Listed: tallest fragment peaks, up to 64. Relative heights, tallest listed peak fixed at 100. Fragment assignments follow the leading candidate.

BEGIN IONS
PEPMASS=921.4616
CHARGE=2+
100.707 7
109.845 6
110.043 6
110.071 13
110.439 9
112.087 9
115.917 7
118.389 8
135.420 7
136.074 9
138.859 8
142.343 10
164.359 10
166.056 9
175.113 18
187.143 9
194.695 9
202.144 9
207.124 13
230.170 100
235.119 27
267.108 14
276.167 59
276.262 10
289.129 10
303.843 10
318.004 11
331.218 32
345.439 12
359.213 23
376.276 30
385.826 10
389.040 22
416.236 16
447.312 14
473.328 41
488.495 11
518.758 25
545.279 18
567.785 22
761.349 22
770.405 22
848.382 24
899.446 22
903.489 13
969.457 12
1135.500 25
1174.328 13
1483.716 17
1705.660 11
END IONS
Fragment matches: 230.170 is cleaved tag, 376.276 is y1, 416.236 is b2, 473.328 is y2, 545.279 is b3, 761.349 is b5, 848.382 is b6, 1135.500 is b9
Sequences that fit:
1. [TMT6plex]-GEESESATDSFPK[TMT6plex] - confident, 98%
Mods: a TMT 6/10/11-plex tag on the N-terminus and a TMT 6/10/11-plex tag on K13 | Molecular formula: C73[13C]8H126N16[15N]2O30 | Explained intensity: 32% | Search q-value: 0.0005 | Organism: Homo sapiens | Measured neutral mass: 1840.909 Da | Residues whose order the peaks leave open: G1-E2, S4-E5, A7-D9, S10-F11

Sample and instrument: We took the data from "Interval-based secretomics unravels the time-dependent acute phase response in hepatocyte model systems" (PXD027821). Source species: Homo sapiens. The sample: material: secretome (cell culture supernatant). Digest: trypsin. Note that the instrument was Q Exactive.